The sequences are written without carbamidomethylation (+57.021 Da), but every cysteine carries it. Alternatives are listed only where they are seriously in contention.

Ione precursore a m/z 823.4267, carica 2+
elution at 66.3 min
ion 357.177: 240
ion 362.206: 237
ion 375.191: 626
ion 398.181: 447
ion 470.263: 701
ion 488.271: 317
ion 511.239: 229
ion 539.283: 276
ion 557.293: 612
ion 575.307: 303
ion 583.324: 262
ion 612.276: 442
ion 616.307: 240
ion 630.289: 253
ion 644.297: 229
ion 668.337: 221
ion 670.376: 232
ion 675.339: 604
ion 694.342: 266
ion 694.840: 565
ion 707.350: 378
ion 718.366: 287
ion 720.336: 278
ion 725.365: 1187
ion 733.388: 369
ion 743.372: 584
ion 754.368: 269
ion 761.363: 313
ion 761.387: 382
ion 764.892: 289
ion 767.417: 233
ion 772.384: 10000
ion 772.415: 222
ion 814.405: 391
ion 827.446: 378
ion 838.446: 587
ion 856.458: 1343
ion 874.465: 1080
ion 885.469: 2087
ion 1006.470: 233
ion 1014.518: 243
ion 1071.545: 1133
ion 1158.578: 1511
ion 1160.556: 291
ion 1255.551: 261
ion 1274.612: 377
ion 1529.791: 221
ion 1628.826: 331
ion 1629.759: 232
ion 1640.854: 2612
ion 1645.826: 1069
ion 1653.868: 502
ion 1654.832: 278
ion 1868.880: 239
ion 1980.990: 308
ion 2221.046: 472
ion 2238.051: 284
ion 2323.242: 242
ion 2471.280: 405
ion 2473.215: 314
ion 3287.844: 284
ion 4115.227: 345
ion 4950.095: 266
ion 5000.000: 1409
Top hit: SSVTLSWLPPTDTGGK (high, 90%)
Elemental formula: C73H116N18O25
Monoisotopic mass: 1644.8359 Da
Mass error: +1.8 ppm
Explained intensity: 54%
Bond coverage: 7 of 15
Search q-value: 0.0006
Neutral mass: 1644.839 Da
Residues whose order the peaks leave open: S1-T4, P10-D12, T13-K16
Fragment matches: [(362.206, "y4"), (675.339, "y7"), (772.384, "y8"), (885.469, "y9"), (1071.545, "y10"), (1158.578, "y11"), (375.191, "b4"), (488.271, "b5"), (575.307, "b6"), (761.387, "b7"), (874.465, "b8"), (754.368, "y8-H2O"), (357.177, "b4-H2O"), (470.263, "b5-H2O"), (557.293, "b6-H2O"), (743.372, "b7-H2O"), (856.458, "b8-H2O"), (733.388, "a7"), (814.405, "precursor-H2O 2+")]

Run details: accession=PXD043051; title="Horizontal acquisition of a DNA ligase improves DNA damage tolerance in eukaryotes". organism=Adineta vaga. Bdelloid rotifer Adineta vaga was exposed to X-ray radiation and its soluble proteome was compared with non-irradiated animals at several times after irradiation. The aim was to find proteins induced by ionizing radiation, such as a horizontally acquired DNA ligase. Protease used: trypsin. MS/MS acquired on timsTOF Pro.